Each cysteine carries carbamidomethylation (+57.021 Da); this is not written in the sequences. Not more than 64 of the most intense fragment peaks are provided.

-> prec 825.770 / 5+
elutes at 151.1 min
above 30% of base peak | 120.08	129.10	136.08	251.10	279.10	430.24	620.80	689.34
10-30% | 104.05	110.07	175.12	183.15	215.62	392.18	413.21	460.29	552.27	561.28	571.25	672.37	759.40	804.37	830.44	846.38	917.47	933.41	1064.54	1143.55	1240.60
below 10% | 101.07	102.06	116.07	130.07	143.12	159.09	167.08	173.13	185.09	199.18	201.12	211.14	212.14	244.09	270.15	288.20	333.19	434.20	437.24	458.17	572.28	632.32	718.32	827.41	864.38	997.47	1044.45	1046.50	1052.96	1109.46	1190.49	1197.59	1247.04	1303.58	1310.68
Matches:
1. DYLLCDYNRDGDSYRSPWSNKYDPPLEDGAMPSAR with an M+1 precursor | probable, 85%
Modified residues: only the fixed ones
Molecular formula: C178H259N49O61S2
Taxon: Homo sapiens
Annotated peaks: 102.06 [immonium E] | 104.05 [immonium M] | 136.08 [immonium Y] | 159.09 [immonium W] | 167.08 [SP-H2O internal] | 175.12 [y1] | 183.15 [PL-CO internal] | 185.09 [SP internal] | 211.14 [PL internal] | 215.62 [y4^2] | 244.09 [DGA internal] | 251.10 [a2] | 279.10 [b2] | 333.19 [y3] | 392.18 [b3] | 413.21 [y4-NH3] | 430.24 [y4] | 437.24 [PPLE internal] | 552.27 [PPLED internal] | 561.28 [y5] | 572.28 [y11^2] | 620.80 [y12^2] | 632.32 [y6] | 689.34 [y7] | 804.37 [y8] | 933.41 [y9] | 1046.50 [y10] | 1143.55 [y11] | 1240.60 [y12] | 1303.58 [b21^2]

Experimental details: Organism: Homo sapiens. Experimental condition: material: peripheral blood mononuclear cells; treatment: inflammatory stimulation plus dexamethasone; extract: nuclear proteins; method: Q Exactive LC-MS/MS. The protease used was trypsin. Fragmentation technique: HCD.